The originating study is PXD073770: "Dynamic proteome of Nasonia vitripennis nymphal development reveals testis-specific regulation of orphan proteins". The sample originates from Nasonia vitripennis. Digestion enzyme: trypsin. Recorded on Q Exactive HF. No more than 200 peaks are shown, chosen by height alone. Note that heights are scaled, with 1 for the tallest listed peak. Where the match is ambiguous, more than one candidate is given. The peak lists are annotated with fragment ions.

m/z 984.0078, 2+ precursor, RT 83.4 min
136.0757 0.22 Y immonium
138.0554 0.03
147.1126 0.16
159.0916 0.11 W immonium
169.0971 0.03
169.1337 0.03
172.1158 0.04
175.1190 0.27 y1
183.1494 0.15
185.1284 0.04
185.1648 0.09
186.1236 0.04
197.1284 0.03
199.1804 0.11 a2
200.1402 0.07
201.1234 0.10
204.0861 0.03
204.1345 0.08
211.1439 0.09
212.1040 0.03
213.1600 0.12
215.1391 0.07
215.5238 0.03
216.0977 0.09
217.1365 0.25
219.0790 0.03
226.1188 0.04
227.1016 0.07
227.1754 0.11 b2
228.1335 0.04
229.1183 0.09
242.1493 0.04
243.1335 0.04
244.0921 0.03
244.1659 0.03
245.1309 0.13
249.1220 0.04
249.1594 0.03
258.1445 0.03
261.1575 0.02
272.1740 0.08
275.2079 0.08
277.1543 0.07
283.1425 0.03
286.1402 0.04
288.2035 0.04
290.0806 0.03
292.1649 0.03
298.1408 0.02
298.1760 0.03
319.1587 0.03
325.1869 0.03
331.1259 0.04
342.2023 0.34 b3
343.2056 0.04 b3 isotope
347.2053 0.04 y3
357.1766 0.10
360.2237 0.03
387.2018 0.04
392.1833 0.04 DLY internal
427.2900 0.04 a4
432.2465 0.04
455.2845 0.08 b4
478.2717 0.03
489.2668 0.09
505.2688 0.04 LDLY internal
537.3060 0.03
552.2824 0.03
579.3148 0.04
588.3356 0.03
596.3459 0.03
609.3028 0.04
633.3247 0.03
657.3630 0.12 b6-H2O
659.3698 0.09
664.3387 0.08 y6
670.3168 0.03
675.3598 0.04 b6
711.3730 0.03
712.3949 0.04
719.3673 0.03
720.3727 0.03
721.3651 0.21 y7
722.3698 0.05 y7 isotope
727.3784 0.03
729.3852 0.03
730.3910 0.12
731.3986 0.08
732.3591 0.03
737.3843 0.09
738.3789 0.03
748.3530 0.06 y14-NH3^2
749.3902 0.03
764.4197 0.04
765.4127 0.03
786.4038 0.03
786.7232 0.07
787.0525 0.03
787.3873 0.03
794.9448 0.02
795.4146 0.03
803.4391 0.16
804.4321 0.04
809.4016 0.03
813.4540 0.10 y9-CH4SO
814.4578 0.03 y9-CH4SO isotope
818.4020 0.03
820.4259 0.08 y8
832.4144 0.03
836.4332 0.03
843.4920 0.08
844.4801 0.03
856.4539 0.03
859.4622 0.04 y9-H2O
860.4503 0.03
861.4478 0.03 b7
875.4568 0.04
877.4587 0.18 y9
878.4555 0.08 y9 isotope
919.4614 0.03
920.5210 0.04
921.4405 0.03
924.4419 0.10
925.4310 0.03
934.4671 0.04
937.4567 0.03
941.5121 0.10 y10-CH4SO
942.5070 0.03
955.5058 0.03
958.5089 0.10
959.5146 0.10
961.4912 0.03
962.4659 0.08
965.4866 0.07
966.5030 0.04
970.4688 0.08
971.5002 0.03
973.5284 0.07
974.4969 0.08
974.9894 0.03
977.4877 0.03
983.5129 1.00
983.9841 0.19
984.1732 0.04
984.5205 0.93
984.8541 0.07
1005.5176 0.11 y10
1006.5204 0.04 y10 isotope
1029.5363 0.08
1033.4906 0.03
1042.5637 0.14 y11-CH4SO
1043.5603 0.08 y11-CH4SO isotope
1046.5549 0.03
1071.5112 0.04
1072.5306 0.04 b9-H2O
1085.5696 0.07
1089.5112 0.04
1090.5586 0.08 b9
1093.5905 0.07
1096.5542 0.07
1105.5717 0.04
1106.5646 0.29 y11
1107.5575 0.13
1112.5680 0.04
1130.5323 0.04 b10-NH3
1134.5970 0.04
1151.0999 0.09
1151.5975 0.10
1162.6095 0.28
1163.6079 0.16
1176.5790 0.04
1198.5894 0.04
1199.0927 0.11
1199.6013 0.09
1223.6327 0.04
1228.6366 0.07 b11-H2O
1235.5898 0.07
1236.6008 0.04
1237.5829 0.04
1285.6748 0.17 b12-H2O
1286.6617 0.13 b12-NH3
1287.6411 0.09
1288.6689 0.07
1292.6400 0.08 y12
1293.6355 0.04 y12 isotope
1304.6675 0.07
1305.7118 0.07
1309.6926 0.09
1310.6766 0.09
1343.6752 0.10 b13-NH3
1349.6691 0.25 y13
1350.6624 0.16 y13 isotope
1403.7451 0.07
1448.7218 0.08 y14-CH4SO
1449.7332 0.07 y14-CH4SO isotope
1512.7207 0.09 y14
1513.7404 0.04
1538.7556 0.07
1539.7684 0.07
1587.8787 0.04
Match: LLDLYGWTQGVGGM[+15.9949]ITAR
Match probability: 99%
Precursor error: +1.4 ppm
Explained intensity: 31%
Bond coverage: 13 of 17
Order taken from the database: G13-I15, T16-A17